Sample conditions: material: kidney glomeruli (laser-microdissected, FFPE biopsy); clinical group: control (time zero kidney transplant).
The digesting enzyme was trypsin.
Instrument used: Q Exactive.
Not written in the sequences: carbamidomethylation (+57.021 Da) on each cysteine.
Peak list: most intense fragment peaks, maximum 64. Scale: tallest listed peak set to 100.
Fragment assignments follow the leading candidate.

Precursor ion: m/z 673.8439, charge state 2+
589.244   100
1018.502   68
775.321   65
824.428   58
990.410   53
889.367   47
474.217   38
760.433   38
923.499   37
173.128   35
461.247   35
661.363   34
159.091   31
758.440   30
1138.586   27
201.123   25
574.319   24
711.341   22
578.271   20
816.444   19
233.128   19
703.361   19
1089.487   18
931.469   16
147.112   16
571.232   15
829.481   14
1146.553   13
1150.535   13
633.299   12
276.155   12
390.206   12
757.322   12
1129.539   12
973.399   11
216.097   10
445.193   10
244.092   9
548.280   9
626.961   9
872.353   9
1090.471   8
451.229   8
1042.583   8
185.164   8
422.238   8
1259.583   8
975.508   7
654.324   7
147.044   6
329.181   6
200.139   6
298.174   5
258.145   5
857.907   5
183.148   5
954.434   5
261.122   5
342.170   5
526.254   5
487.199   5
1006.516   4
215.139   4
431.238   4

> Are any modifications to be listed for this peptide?
No modifications to list.

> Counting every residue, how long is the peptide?
It contains 12 residues.

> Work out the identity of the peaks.
y1+ = 147.112; a2+ = 173.128; b2+ = 201.123; b3+ = 329.181; internal SDLE = 445.193; y5+ = 574.319; y6+ = 703.361; y7+ = 816.444; y8+ = 931.469; y9+ = 1018.502; y10-NH3+ = 1129.539; y10+ = 1146.553

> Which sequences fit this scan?
SLQSDLEAEQVK
P(correct): 99%

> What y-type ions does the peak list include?
y1, y5, y6, y7, y8, y9 and y10.

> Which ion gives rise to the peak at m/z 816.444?
m/z 816.444 is due to y7+, that is, the last 7 residues (LEAEQVK), charge 1+.

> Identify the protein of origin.
Utrophin (UTRN, P46939), residues 465 to 476.

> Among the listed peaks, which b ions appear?
b2 and b3.